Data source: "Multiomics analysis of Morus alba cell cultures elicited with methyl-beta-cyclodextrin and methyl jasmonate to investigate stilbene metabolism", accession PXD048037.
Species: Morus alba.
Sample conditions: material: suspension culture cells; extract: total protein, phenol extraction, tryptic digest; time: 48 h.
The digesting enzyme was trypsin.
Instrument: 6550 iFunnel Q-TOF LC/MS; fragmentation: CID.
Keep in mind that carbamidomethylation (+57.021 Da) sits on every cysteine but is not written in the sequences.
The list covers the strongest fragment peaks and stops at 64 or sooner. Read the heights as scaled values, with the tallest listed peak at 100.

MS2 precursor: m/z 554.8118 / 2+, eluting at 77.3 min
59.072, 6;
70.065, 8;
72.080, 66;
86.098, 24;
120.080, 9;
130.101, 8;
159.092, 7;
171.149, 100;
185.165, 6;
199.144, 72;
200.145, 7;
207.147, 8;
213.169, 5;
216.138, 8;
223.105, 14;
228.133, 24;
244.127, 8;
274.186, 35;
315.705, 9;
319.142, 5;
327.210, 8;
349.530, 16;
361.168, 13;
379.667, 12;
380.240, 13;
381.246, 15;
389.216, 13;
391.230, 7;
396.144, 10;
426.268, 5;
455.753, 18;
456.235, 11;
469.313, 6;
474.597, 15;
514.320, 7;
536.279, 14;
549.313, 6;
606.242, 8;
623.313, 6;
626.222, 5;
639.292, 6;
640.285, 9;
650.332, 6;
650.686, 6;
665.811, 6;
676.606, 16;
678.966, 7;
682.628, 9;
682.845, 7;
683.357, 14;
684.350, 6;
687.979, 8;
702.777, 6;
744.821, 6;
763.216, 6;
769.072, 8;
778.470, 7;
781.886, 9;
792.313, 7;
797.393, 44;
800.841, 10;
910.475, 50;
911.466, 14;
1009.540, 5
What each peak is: 274.19 -> y2 +VR, 389.22 -> y3 +D, 536.28 -> y4 +F, 683.36 -> y5 +F, 797.39 -> y6 +N, 910.48 -> y7 +I, 1009.54 -> y8 +V, 199.14 -> b2 +VV, 426.27 -> b4 +IN, 171.15 -> a2, 228.13 -> int. IN, 72.08 -> imm V, 86.10 -> imm L/I, 120.08 -> imm F
Match: VVINFFDVR 0.99
Molecular formula: C53H81N13O13; Theoretical neutral mass: 1107.6077 Da; Mass error: +1.2 ppm; Explained intensity: 52%; Bond coverage: 7 of 8; Precursor neutral mass: 1107.609 Da; Stretches of unproven order: V8-R9